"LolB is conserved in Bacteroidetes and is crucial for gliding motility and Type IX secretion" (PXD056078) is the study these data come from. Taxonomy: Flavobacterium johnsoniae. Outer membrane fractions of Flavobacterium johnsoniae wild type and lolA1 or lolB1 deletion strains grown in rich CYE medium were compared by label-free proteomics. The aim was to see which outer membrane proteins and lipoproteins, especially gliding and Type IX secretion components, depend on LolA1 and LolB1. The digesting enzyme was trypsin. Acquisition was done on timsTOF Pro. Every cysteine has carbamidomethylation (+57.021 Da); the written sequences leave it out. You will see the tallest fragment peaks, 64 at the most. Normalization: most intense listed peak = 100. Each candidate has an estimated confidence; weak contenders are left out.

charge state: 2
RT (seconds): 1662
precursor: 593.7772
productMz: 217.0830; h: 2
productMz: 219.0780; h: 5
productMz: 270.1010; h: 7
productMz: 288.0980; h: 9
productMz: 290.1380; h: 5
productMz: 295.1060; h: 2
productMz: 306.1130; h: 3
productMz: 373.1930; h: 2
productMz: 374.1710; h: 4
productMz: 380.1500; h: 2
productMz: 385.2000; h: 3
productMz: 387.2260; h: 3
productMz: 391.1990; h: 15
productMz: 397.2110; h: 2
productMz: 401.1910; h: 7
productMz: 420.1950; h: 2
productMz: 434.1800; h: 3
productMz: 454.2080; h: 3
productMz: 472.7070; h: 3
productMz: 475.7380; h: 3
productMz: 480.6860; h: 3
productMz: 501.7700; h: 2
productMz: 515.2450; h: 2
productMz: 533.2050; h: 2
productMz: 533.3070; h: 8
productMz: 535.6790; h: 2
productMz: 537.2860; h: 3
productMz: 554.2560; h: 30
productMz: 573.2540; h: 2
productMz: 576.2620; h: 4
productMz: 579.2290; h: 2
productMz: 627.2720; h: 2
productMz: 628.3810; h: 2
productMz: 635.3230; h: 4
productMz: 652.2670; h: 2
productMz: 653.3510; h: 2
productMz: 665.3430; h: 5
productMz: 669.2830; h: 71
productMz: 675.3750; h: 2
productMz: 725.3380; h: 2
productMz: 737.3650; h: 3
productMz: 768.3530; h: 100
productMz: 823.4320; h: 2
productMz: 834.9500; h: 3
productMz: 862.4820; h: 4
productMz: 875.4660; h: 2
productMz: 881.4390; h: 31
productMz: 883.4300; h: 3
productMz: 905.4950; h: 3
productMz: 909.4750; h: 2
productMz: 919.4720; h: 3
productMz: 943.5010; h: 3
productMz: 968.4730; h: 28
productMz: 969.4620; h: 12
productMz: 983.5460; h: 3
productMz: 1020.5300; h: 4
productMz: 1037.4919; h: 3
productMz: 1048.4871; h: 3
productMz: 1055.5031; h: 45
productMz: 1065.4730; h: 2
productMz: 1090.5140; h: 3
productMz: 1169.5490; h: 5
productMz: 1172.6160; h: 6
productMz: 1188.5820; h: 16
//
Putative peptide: MSSIVDYTDR (high, 99%)
Modified residues: none
Elemental formula: C49H79N13O19S
Precursor mass error: +5.3 ppm
Bonds covered: 7 of 9
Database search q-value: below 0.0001
Species: Flavobacterium johnsoniae
Observed mass: 1185.540 Da
Order not fixed by the main ion series: T8-R10
Peaks accounted for: 217.0830 (int TD); 219.0780 (b2); 288.0980 (b3-H2O); 306.1130 (b3); 374.1710 (y3-NH3); 387.2260 (int SSIV); 391.1990 (y3); 401.1910 (b4-H2O); 475.7380 (y8-H2O(2+)); 554.2560 (y4); 652.2670 (y5-NH3); 669.2830 (y5); 768.3530 (y6); 881.4390 (y7); 968.4730 (y8); 1037.4919 (y9-H2O); 1055.5031 (y9)